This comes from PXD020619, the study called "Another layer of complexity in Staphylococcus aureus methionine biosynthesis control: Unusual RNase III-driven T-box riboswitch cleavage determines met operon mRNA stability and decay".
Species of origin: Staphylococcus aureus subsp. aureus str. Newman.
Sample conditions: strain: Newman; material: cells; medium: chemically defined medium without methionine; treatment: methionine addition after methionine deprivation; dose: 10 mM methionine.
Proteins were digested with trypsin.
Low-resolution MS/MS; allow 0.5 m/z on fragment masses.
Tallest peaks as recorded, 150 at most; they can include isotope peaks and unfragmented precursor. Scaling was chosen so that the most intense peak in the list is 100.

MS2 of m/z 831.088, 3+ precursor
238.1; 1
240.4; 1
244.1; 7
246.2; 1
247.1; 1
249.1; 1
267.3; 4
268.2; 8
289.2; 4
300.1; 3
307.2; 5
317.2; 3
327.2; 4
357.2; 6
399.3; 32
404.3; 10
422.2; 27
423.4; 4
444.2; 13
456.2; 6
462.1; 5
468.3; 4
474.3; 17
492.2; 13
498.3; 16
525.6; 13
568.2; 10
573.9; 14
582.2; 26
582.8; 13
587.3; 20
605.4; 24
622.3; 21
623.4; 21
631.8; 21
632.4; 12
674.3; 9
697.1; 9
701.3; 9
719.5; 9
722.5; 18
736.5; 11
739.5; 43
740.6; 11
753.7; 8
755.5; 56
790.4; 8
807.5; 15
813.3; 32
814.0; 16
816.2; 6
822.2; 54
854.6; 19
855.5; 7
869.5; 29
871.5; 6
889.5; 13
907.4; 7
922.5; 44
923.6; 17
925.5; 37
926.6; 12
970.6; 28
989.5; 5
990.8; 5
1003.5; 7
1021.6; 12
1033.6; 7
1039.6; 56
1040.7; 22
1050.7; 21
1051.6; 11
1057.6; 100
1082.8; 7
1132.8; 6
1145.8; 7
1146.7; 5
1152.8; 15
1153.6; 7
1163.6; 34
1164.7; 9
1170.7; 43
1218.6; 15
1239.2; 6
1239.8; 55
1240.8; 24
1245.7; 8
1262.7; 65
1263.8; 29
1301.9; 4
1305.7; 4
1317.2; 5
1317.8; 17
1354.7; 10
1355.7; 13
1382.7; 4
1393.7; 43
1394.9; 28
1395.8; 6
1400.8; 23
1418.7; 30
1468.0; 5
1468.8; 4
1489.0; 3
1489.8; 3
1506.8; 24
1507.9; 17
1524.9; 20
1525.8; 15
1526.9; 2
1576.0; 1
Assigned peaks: 357.2 y6++, 327.2 b7++, 525.6 b10++ +EMK[Label:13C(6)15N(2)], 1163.6 b11+ +N, 582.2 b11++, 1262.7 b12+ +V, 631.8 b12++, 1393.7 b13+ +M, 925.5 b18++, 492.2 b5-NH3+, 244.1 a3+, 1021.6 a10+, 1164.7 b11+ isotope, 1263.8 b12+ isotope, 1394.9 b13+ isotope
Top hit: SIATK[Label:13C(6)15N(2)]SGEMK[Label:13C(6)15N(2)]NVMNGTIAVNDER[Label:13C(6)15N(4)] (45%)
Neutral mass: 2490.242 Da